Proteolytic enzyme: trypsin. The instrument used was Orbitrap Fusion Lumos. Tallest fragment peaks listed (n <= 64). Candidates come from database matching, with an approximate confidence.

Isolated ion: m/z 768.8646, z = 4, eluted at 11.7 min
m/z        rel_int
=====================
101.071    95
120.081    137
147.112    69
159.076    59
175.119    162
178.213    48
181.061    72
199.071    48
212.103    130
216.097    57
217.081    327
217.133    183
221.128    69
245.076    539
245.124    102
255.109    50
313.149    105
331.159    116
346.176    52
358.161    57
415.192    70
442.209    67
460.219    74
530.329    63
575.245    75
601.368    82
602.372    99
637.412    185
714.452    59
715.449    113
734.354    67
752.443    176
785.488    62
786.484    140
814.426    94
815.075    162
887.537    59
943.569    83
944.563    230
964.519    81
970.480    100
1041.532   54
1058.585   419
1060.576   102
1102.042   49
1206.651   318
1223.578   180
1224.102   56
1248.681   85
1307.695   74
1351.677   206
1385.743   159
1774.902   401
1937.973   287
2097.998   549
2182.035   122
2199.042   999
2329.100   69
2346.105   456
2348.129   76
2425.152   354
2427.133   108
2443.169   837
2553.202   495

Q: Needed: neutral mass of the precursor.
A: 3071.429 Da, obtained as 4 × (m/z − 1.00728).

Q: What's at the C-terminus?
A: That is arginine (R).

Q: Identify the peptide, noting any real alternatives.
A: DEIGSQPFTC[Carbamidomethyl]YFNQHQRPDDVLLHR
Assignment confidence: near certain, 99%

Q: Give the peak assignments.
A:
imm Q: 101.071
imm F: 120.081
y1: 175.119
int. SQ: 216.097
a2: 217.081
b2: 245.076
int. SQP: 313.149
int. PFT: 346.176
b3: 358.161
int. SQPF: 460.219
y5: 637.412
y6: 752.443
y13 2+: 814.426
y8: 964.519
y10: 1248.681
y11: 1385.743
y14: 1774.902
y15: 1937.973
y16: 2097.998
y17-NH3: 2182.035
y17: 2199.042
y18-NH3: 2329.100
y18: 2346.105
y19-H2O: 2425.152
y19: 2443.169
y20-H2O: 2553.202